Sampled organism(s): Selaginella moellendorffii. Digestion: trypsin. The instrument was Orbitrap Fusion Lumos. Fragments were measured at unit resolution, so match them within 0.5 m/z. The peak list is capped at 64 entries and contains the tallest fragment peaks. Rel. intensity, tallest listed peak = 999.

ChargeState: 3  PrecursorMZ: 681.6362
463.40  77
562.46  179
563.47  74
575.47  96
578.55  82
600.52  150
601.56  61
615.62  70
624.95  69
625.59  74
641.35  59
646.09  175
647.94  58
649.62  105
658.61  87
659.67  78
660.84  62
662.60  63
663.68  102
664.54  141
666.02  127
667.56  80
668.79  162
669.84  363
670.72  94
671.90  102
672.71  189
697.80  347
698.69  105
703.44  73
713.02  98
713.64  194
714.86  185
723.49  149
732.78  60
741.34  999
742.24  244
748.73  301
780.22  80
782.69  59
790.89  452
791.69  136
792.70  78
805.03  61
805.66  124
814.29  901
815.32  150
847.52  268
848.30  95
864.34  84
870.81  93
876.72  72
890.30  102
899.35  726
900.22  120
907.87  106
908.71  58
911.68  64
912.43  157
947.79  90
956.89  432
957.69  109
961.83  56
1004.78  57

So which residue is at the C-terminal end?
Arginine (R)

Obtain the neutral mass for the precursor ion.
2041.887 Da, where the mass equals 3 times (m/z − 1.00728).

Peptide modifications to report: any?
No, none to report.

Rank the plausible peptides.
MDGLMATHDQETLDYFR
Match probability: 99%

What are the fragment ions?
600.52 y4 | 662.60 y10++ | 713.02 y11++ | 748.73 y12++ | 814.29 y13++ | 870.81 y14++ | 899.35 y15++ | 956.89 y16++ | 615.62 b11++ | 666.02 b12++ | 780.22 b14++ | 601.56 y4 isotope

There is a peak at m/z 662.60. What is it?
Identity of m/z 662.60: y10++ - the last 10 residues (HDQETLDYFR), charge 2+.

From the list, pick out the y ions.
y4, y10, y11, y12, y13, y14, y15 and y16.

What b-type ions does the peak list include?
b11, b12 and b14.

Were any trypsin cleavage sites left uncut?
No missed cleavages.